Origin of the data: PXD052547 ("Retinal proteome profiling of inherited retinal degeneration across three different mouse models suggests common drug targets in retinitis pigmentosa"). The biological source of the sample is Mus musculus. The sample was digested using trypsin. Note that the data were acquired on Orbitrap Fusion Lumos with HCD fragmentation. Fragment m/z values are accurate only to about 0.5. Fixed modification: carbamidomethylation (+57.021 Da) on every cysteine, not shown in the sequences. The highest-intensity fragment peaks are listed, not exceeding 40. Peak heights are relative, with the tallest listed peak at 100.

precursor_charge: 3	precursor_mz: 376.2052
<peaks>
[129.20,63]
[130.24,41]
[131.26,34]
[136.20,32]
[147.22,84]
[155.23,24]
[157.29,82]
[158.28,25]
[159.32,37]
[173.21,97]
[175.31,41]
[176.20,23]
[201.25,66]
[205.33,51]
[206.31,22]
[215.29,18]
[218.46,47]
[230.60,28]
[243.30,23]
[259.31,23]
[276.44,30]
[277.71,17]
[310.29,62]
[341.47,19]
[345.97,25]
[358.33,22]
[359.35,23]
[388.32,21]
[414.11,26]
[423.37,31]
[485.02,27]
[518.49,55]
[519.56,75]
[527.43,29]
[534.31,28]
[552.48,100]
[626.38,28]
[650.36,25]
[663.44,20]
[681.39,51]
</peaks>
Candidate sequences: {"ASAASLVQHSR": "confident"}
Mods: none | Chemical formula: C46H79N17O16 | Monoisotopic mass: 1125.5891 Da | Explained intensity: 20% | Cleavages seen: 6 of 10 | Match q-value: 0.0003 | Protein: Retinal guanylyl cyclase 2 (Gucy2f, Q5SDA5) | Protein's organism: Mus musculus | Order not fixed by the main ion series: A1-S2, Q8-S10
Peak annotations:
157.29: y1-18
159.32: b2
175.31: y1
276.44: y7^3
388.32: b5
414.11: y7^2
485.02: y9^2
527.43: y4
626.38: y5